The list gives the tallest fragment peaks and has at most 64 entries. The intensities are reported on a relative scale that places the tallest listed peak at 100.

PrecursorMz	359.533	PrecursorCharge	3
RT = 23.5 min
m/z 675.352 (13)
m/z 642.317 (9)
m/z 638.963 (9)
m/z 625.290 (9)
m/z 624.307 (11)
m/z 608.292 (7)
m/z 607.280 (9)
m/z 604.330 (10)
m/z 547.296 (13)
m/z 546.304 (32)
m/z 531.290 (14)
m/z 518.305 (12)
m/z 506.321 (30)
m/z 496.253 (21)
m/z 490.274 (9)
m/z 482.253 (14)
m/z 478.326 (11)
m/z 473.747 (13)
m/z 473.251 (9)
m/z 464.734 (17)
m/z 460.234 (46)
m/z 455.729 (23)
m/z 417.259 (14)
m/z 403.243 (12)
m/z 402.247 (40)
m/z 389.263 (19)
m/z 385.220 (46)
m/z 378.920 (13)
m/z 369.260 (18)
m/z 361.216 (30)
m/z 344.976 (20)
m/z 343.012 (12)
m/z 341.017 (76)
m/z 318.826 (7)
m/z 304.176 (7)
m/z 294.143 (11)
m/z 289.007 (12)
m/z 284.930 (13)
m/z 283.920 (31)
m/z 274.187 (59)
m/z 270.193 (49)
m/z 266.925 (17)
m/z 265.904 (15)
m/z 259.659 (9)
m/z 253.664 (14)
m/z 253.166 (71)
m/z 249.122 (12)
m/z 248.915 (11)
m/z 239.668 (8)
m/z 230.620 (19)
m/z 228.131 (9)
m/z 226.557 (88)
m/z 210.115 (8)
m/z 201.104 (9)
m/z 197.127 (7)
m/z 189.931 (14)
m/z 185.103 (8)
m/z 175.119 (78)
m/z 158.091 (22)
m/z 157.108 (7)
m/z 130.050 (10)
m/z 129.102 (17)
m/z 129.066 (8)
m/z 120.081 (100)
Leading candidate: LRFEEQVR
Reliability: 0.99
Modified residues: none
Chemical formula: C47H77N15O14
Bond coverage: 7 of 7
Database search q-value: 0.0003
Residues whose order the peaks leave open: none
Identified fragments:
120.081	Imm-F
175.119	y1
253.166	b2-NH3
274.187	y2
270.193	b2
385.220	y3-NH3
402.247	y3
546.304	b4
158.091	y1-NH3
389.263	a3
417.259	b3
482.253	y7²⁺
531.290	y4
473.747	y7-NH3²⁺
675.352	b5
473.251	y7-H2O²⁺
642.317	y5-H2O
304.176	RF internal
157.108	y1-H2O

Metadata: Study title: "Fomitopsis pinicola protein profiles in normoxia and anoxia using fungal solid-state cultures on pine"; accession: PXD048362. The sample originates from Fomitopsis pinicola. The proteins underwent trypsin digestion. The mass spectrometer was Orbitrap Exploris 480.